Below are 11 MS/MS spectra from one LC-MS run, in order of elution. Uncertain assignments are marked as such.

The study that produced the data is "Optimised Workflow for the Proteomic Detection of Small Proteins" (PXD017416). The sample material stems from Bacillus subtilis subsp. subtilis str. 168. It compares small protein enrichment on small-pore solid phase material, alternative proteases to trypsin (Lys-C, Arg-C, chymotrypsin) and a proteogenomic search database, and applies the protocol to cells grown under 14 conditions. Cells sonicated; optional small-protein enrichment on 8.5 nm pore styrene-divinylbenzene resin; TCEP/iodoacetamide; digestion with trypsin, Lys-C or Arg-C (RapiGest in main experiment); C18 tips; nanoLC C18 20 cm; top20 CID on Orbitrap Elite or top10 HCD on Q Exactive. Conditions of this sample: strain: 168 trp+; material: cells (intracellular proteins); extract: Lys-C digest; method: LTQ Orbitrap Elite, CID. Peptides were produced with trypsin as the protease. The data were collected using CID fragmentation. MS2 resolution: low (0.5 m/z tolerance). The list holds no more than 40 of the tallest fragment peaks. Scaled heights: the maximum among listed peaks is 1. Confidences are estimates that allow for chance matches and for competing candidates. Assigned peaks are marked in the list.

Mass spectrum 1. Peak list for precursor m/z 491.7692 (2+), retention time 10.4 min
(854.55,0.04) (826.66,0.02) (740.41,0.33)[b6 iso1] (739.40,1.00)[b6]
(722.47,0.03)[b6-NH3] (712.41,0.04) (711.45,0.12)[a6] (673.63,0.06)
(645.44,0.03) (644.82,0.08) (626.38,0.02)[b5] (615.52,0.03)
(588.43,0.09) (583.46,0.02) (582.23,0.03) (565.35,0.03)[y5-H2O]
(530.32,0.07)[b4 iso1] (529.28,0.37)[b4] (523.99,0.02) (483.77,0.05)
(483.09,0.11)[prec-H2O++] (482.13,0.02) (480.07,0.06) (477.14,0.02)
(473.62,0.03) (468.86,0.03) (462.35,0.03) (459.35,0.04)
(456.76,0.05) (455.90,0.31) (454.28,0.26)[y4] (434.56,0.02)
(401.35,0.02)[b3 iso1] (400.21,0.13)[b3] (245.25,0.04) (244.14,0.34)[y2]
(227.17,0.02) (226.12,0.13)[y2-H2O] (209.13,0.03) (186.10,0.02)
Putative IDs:
  RNQ[+0.9840]EPLPK 60%
  RN[+0.9840]QEPLPK 40%

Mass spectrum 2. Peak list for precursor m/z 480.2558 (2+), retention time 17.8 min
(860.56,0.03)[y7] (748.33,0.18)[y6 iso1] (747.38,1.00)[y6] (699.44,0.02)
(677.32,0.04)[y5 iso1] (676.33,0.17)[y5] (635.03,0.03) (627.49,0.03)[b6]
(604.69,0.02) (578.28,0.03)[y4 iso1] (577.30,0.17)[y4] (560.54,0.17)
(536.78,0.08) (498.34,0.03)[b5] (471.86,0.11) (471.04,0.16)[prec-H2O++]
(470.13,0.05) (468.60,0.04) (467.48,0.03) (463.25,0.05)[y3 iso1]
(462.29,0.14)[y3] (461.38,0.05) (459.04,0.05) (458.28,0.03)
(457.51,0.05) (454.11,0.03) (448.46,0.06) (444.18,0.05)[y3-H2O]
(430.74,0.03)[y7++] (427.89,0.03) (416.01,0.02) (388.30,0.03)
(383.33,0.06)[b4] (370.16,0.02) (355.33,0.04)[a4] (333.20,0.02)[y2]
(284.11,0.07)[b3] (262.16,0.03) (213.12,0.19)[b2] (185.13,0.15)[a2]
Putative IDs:
  VLAVDEE[+57.0215]K 70%

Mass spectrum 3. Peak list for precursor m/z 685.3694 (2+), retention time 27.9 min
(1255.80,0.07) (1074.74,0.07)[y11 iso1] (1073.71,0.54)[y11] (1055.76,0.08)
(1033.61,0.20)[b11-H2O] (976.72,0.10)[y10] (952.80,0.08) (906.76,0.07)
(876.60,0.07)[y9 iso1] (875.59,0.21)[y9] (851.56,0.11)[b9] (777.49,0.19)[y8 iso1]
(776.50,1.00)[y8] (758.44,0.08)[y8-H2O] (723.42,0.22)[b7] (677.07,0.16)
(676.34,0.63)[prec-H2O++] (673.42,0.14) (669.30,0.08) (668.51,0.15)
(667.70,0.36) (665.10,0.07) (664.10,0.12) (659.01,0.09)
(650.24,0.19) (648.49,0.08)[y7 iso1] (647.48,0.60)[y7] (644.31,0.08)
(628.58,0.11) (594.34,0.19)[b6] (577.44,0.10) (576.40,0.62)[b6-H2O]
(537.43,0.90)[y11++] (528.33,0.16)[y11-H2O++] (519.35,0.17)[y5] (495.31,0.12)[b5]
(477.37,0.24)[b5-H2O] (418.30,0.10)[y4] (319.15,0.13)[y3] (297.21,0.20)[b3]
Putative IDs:
  [+26.0157]-VGNPTVEGATVTAK 85%
Precursor mass error: -0.5 ppm | Backbone bonds with an ion: 8 of 13 | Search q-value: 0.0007

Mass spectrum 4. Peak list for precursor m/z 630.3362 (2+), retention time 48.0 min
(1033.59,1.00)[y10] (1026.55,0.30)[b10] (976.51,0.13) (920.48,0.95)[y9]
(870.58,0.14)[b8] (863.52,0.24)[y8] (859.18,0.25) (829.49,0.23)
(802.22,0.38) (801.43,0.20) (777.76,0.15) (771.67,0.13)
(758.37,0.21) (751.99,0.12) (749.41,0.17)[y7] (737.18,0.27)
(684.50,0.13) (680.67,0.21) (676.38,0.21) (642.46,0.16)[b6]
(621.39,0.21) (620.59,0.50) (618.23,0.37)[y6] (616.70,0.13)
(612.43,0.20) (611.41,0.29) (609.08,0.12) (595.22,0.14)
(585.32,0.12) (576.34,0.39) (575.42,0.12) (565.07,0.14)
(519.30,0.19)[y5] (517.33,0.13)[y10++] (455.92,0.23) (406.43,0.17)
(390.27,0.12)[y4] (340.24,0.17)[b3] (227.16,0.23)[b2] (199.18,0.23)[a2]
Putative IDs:
  [+26.0157]-SLLGNMVEGVSK 60%

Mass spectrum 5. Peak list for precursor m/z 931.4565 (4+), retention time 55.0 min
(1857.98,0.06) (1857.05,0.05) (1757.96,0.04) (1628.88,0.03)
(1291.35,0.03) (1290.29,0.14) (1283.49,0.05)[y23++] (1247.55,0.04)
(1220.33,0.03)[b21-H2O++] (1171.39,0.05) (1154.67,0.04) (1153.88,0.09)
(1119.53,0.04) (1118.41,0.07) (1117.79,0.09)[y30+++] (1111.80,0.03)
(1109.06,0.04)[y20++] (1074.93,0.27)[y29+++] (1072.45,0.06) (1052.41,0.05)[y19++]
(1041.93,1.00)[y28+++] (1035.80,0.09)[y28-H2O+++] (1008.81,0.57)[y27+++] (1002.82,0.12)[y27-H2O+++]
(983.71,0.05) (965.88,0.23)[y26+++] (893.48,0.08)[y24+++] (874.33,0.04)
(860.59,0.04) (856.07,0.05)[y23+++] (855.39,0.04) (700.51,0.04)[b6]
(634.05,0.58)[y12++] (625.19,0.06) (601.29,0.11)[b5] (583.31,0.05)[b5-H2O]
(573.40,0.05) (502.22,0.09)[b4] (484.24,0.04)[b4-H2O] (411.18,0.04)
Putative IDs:
  [+26.0157]-EGC[+57.0215]EVVETDLGEYILQIDDHDPPSHIVAPALHK 30%

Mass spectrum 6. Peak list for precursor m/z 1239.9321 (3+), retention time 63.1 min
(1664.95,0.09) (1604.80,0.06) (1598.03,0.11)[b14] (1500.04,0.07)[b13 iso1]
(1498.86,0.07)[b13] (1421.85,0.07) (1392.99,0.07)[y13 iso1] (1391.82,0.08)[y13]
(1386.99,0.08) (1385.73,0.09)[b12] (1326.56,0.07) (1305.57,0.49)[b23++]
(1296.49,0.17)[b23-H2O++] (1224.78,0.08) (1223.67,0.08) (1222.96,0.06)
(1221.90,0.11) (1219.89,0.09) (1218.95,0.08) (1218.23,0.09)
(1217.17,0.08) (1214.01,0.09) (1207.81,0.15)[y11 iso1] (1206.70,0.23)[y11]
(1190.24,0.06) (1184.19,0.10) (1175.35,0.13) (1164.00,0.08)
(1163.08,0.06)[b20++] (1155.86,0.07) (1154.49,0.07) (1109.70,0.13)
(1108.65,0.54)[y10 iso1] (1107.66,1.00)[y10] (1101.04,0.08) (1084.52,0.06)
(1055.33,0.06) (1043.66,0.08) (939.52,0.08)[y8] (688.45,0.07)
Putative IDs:
  VDEMDHVDTPFVLVTYTTNFGQVPASTQSFLEK isolated at M+2 40%
  VDEMDHVDTPFVLVTYTTN[+0.9840]FGQVPASTQSFLEK isolated at M+1 15%

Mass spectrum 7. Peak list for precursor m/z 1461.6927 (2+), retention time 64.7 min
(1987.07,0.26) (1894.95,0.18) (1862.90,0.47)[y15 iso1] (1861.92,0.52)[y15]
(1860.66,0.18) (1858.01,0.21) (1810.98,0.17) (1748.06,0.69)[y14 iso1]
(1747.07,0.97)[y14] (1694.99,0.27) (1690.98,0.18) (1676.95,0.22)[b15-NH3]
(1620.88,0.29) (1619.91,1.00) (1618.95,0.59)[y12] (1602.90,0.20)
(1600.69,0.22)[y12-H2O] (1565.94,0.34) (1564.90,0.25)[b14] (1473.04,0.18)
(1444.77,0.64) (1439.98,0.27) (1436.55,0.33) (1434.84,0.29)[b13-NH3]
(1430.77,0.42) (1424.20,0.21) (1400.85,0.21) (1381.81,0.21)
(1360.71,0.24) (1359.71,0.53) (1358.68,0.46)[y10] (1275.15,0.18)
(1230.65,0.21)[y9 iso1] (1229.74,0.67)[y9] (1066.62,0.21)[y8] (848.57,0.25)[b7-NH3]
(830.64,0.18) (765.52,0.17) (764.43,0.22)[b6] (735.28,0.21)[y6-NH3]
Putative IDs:
  FNIEFITPVDGAFLEYE[+57.0215]QQSENFK 20%
  FNIEFITPVDGAFLEYEQQSE[+57.0215]NFK 15%

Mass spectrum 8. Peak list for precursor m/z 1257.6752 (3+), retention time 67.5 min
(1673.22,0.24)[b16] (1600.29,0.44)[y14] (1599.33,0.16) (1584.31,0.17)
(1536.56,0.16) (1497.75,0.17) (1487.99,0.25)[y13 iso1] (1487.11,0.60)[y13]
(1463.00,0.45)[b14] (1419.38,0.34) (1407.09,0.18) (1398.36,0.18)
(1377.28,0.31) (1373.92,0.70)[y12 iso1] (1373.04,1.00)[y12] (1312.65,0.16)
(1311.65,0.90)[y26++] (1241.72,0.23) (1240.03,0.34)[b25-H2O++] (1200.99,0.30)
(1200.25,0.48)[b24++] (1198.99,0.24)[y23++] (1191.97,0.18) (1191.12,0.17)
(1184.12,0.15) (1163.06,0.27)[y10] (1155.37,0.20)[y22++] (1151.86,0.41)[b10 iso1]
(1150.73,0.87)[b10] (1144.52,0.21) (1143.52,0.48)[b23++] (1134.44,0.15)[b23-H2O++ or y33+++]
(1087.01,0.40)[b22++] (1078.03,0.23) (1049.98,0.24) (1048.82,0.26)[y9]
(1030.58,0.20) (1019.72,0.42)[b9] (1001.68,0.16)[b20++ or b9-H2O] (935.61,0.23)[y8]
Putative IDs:
  LEELGVH[+57.0215]AIMPGASPIGSGQGILNPLNLSFIIEQAK 15%
  LE[+57.0215]ELGVHAIMPGASPIGSGQGILNPLNLSFIIEQAK 10%
  LEE[+57.0215]LGVHAIMPGASPIGSGQGILNPLNLSFIIEQAK 10%

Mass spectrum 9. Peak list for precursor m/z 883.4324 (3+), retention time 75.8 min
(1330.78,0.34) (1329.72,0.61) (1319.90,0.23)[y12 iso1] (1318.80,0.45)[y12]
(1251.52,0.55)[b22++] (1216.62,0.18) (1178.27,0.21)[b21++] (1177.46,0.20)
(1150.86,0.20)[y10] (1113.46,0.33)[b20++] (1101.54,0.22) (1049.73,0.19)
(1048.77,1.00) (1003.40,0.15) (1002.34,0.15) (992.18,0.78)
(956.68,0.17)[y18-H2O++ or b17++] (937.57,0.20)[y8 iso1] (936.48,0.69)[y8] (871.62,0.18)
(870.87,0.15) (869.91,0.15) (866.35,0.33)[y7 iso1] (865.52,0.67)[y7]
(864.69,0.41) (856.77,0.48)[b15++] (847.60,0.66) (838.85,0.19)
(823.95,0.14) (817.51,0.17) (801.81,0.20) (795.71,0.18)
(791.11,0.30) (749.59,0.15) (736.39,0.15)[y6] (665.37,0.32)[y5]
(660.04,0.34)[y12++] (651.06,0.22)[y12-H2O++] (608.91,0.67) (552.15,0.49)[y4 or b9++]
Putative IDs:
  [+27.9949]-EERM[+15.9949]ENGIVDLPATLAEALEEFK 65%

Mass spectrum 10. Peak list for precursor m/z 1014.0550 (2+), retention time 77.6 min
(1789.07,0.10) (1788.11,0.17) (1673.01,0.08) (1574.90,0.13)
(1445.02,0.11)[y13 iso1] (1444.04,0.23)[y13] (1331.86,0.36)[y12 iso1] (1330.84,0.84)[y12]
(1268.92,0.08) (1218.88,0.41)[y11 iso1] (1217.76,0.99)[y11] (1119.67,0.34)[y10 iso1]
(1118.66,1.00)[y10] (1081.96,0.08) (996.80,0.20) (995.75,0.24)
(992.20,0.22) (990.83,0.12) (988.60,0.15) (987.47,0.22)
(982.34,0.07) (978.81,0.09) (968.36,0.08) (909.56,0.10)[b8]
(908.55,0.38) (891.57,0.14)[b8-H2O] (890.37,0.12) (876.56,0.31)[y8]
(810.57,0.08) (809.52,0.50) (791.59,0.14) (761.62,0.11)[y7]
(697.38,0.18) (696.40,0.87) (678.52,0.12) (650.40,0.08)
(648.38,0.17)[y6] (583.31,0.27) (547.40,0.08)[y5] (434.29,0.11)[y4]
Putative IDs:
  [+27.9949]-VIDNNIIVLEDLTLDTAK 65%

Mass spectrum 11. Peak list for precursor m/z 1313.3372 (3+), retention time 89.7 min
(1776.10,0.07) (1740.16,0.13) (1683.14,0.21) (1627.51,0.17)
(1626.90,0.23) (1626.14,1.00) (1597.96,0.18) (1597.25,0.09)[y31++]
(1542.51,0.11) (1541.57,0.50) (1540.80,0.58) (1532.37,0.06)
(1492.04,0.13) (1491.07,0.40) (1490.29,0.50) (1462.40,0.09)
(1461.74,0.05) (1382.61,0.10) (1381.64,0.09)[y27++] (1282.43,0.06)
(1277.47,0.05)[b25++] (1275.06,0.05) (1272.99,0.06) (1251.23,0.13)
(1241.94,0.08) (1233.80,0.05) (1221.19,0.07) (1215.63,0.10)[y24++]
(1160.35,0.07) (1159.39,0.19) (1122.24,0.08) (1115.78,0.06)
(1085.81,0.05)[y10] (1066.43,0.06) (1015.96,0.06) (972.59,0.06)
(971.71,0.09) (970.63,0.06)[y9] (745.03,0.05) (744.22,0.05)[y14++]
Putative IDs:
  FLEADIGITGC[+57.0215]NFAIADTGSVSLVTNEGN[+0.9840]GRLVSTLPK 30%
  FLEADIGITGC[+57.0215]NFAIADTGSVSLVTNEGNGRLVSTLPK isolated at M+1 15%